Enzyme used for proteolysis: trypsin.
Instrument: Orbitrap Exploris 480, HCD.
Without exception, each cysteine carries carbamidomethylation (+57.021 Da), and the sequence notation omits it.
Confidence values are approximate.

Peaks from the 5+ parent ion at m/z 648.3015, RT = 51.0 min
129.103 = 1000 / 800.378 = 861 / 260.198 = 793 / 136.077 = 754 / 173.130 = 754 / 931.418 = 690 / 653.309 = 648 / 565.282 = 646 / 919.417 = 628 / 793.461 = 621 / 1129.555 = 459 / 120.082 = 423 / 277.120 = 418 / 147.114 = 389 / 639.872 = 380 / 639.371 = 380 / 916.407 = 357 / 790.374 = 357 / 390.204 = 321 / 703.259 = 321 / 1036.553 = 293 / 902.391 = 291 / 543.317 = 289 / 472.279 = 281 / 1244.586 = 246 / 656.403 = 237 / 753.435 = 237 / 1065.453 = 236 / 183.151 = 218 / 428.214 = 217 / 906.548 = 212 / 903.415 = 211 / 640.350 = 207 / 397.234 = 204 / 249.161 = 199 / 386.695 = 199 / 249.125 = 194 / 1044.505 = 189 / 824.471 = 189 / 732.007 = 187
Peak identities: 147.114 -> y(1) | 790.374 -> y(6) | 919.417 -> y(7) | 1129.555 -> y(9) | 565.282 -> y(9)++ | 1244.586 -> y(10) | 916.407 -> y(15)++ | 732.007 -> y(18)+++ | 653.309 -> b(5) | 800.378 -> b(6) | 931.418 -> b(7) | 1044.505 -> b(8) | 129.103 -> y(1)-H2O | 902.391 -> y(7)-NH3 | 903.415 -> b(14)-H2O++ | 703.259 -> internal-PCCAVD | 120.082 -> imm(F) | 136.077 -> imm(Y)
Putative peptide: YARFDFMLYAKPCCAVDPIENEEDRK
Estimated confidence: highly likely
Other possibilities: none found
Modifications: only the fixed ones
Elemental formula: C142H213N37O44S3
Calculated mass: 3236.4729 Da
Measured neutral mass: 3236.471 Da
Order not fixed by the main ion series: Y1-D5, Y9-K11, P12-V16, P18-I19, N21-R25